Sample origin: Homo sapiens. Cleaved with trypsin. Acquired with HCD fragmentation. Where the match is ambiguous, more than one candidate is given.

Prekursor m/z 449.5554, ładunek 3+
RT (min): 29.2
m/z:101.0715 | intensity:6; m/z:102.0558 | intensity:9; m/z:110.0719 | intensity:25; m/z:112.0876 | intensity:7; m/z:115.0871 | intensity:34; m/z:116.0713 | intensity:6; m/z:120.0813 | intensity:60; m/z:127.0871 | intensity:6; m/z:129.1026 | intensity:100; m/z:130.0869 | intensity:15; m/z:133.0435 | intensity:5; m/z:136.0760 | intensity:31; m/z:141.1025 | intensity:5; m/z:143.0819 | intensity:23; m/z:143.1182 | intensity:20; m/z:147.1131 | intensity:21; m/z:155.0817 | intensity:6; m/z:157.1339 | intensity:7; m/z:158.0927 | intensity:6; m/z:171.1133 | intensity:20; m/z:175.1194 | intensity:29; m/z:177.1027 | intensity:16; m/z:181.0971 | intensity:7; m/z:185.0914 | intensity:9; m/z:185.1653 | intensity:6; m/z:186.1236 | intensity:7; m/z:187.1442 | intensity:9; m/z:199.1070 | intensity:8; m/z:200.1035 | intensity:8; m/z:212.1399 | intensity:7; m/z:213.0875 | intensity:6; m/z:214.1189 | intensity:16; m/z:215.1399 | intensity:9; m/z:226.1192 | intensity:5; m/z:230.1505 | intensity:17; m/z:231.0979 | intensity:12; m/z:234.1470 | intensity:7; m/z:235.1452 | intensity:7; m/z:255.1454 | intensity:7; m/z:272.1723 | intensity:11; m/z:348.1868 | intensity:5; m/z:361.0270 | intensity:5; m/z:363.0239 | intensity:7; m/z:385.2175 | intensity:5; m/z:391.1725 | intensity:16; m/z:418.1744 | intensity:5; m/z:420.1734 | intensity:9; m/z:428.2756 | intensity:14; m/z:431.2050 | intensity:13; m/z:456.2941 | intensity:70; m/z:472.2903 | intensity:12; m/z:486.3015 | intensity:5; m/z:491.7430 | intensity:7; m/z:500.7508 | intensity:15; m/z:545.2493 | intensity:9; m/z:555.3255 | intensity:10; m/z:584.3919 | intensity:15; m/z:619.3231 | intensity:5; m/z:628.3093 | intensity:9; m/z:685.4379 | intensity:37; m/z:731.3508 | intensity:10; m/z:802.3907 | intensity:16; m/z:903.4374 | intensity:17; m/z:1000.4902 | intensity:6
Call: AAGFPTASVC[Carbamidomethyl]HTK
Reliability: firm, 99%
Modifications: carbamidomethylation on C10
Molecular formula: C58H91N17O18S
Error: -0.4 ppm
Explained intensity: 43%
Protein's organism: Homo sapiens
Observed mass: 1345.644 Da
Labelled peaks: 110.0719 imm(H); 115.0871 a2+; 116.0713 y2-NH3++; 120.0813 imm(F); 129.1026 y1-H2O+; 130.0869 y1-NH3+; 133.0435 imm(C(cam)); 143.0819 b2+; 147.1131 y1+; 200.1035 b3+; 230.1505 y2-H2O+; 385.2175 y3+; 418.1744 ASVC[Carbamidomethyl] internal; 491.7430 y9-H2O++; 500.7508 y9++; 545.2493 y4+; 731.3508 y6+; 802.3907 y7+; 903.4374 y8+; 1000.4902 y9+